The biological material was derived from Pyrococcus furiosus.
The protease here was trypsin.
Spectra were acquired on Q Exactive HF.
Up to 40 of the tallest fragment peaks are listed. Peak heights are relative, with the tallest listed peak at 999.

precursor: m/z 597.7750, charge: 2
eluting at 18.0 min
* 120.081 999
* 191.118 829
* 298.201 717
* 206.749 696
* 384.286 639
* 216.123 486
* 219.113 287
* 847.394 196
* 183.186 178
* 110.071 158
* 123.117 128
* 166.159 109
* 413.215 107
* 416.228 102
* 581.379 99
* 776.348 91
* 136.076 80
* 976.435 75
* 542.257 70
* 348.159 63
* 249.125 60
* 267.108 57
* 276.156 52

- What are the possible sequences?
  AFEAAYEHEK, 0.99

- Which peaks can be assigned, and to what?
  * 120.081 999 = immonium F
* 191.118 829 = a2
* 298.201 717 = ?
* 206.749 696 = ?
* 384.286 639 = ?
* 216.123 486 = ?
* 219.113 287 = b2
* 847.394 196 = y7
* 183.186 178 = ?
* 110.071 158 = immonium H
* 123.117 128 = ?
* 166.159 109 = ?
* 413.215 107 = y3
* 416.228 102 = ?
* 581.379 99 = ?
* 776.348 91 = y6
* 136.076 80 = immonium Y
* 976.435 75 = y8
* 542.257 70 = y4
* 348.159 63 = b3
* 249.125 60 = ?
* 267.108 57 = EH internal
* 276.156 52 = y2

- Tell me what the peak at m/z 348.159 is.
  The ion at m/z 348.159 is b3, corresponding to the first 3 residues (AFE), charge 1+.

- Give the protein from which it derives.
  Ferritin homolog (PF0742, Q8U2T8), residues 86 to 95.

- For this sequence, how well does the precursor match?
  We calculate m/z 597.7749, so the error is +0.1 ppm.

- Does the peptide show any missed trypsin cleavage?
  No missed sites.